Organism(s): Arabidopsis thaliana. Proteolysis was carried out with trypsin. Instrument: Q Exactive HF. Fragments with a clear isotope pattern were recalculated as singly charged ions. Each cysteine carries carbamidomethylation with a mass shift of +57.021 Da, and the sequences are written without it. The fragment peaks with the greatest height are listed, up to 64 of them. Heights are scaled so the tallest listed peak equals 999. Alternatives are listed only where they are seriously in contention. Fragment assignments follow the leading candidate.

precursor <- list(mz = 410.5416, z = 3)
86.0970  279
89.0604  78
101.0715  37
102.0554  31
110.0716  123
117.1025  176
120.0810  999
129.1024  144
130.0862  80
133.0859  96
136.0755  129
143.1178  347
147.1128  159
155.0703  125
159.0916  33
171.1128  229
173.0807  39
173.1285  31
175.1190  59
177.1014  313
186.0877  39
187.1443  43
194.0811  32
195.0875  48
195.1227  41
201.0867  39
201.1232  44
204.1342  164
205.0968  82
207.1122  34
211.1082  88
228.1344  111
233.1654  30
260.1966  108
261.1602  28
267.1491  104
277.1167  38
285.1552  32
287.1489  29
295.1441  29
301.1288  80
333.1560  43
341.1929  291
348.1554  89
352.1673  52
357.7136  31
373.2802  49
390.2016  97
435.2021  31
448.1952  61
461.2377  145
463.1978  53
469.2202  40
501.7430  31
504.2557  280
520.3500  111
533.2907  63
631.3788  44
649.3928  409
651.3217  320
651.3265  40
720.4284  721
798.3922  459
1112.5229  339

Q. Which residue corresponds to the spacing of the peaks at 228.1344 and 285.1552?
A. For a gap of 57.0208, the match is glycine (G), with residue mass 57.0215.

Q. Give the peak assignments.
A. 147.1128 is y1 +K; 204.1342 is y2 +G; 341.1929 is y3 +H; 504.2557 is y4 +Y; 651.3265 is y5 +F; 798.3922 is y6 +F; 501.7430 is y8²⁺ +GF; 228.1344 is b2 +VQ; 285.1552 is b3 +G; 129.1024 is y1-H2O; 130.0862 is y1-NH3; 211.1082 is b2-NH3; 333.1560 is int(QGF); 352.1673 is int(GFF); 448.1952 is int(FYH); 101.0715 is Imm-Q; 110.0716 is Imm-H; 120.0810 is Imm-F; 136.0755 is Imm-Y

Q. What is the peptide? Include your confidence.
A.
#1 VQGFFFYHGK - 99%